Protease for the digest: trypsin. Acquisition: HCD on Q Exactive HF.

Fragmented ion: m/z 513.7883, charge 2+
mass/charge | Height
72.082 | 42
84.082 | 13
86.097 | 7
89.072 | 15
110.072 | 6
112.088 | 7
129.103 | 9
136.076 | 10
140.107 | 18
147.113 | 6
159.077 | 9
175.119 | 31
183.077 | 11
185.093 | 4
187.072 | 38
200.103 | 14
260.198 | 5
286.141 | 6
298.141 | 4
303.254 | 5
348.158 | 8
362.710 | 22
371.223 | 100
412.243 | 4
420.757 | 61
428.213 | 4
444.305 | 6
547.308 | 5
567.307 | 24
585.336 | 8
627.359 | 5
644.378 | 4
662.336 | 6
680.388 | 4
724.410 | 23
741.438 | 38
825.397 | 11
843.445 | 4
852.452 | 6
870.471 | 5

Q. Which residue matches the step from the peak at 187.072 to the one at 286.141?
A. The observed gap, 99.069, agrees with the residue mass of valine (V), 99.068.

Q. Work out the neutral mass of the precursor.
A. Neutral mass: 1025.562 Da; formula: (m/z − 1.00728) × 2.

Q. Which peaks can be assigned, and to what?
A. 72.082 imm. V | 86.097 imm. L/I | 112.088 imm. R-NH3 | 159.077 a2 | 175.119 y1 | 187.072 b2 | 286.141 b3 | 298.141 internal-PAE | 362.710 y6-NH3²⁺ | 371.223 y6²⁺ | 412.243 y7-NH3²⁺ | 420.757 y7²⁺ | 444.305 y3 | 627.359 y5-NH3 | 724.410 y6-NH3 | 741.438 y6 | 852.452 b8

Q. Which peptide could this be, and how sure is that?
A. {"GEVPAELRR": 0.99}

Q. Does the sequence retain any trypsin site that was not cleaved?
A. 1, namely after R8.

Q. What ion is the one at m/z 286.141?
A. Peak m/z 286.141 -> b3: the first 3 residues (GEV), charge 1+.

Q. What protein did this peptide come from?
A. NSFL1 cofactor p47 (NSFL1C, Q9UNZ2), residues 216 to 224.

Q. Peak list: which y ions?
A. y1, y3, y6 and y7.